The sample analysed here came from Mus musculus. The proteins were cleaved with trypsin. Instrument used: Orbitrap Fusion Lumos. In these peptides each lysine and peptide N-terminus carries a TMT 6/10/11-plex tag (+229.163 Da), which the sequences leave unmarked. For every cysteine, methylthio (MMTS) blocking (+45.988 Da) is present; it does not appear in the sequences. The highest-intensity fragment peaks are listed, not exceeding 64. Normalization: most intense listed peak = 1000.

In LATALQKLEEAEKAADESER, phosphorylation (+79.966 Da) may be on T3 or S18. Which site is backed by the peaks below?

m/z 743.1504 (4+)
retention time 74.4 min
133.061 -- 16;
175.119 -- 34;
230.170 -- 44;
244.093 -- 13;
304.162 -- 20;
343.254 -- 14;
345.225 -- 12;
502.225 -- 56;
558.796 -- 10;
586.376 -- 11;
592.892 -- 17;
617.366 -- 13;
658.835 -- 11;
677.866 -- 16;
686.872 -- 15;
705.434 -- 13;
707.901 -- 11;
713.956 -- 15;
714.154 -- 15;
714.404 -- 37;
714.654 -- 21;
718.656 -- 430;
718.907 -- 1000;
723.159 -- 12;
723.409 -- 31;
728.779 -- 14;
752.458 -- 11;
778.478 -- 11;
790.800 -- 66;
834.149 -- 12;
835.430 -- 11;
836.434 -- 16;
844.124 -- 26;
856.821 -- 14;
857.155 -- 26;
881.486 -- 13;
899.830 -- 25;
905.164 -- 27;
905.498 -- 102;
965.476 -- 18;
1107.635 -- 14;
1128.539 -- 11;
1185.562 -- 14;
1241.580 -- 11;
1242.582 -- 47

Compatible with b(7)++ at 592.892, b(9)++ at 713.956 and b(16)+++ at 790.800: S18. Not compatible: T3. With the modification at S18, the peptide reads LATALQKLEEAEKAADES(ph)ER.

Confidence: firm
Peaks accounted for: 175.119 -> y(1) | 230.170 -> whole tag | 304.162 -> y(2) | 343.254 -> b(1) | 502.225 -> y(4)-H3PO4 | 558.796 -> y(8)-H3PO4++ | 586.376 -> b(4) | 592.892 -> b(7)++ | 658.835 -> y(10)-H3PO4++ | 713.956 -> b(9)++ | 718.656 -> precursor-H3PO4++++ | 718.907 -> precursor-H3PO4++++ 13C | 728.779 -> b(14)+++ | 752.458 -> b(15)+++ | 778.478 -> b(10)++ | 790.800 -> b(16)+++